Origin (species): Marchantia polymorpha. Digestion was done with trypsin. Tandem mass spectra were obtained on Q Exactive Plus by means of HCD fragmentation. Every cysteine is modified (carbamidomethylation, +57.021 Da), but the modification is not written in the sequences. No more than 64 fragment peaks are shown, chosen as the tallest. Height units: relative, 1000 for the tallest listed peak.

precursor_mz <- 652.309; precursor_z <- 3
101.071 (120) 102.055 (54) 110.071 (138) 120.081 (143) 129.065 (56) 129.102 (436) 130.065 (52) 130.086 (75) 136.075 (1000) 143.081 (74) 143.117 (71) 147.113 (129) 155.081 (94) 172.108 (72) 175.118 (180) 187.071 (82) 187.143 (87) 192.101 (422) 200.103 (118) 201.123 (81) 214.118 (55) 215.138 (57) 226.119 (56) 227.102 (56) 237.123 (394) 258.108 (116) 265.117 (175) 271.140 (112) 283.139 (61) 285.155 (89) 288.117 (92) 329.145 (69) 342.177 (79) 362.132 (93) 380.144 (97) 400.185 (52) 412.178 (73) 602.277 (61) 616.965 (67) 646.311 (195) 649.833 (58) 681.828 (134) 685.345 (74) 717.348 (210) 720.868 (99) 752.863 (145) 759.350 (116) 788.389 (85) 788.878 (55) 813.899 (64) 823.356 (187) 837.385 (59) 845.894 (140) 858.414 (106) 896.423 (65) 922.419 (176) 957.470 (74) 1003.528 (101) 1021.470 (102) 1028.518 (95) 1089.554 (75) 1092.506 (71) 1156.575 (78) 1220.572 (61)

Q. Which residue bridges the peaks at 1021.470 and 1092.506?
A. They sit 71.036 apart, and that matches alanine (A) (residue mass 71.037).

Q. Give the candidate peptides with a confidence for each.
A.
#1 YTDAAAAAQAVVHM(+15.99)NSYR - 99%

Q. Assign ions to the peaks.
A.
101.071,imm Q
110.071,imm H
136.075,imm Y
143.081,int AA
172.108,int AQ-CO
175.118,y1
187.071,int DA
200.103,int AQ
214.118,int AAA
237.123,a2
258.108,int DAA
265.117,b2
271.140,int AAQ
285.155,int AAAA
288.117,int TDA
329.145,int DAAA
342.177,int AAAQ
362.132,b3-H2O
380.144,b3
412.178,y6^2
602.277,y10-NH3^2
646.311,y11^2
649.833,y12-CH4SO^2
681.828,y12^2
685.345,y13-CH4SO^2
717.348,y13^2
720.868,y14-CH4SO^2
752.863,y14^2
759.350,y6-CH4SO
788.389,y15^2
813.899,y16-CH4SO^2
823.356,y6
837.385,y16-NH3^2
845.894,y16^2
858.414,y7-CH4SO
896.423,y17^2
922.419,y7
1021.470,y8
1028.518,y9-CH4SO
1092.506,y9
1156.575,y10-CH4SO
1220.572,y10

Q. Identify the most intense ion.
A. Identity of m/z 136.075: imm Y - the immonium ion of tyrosine.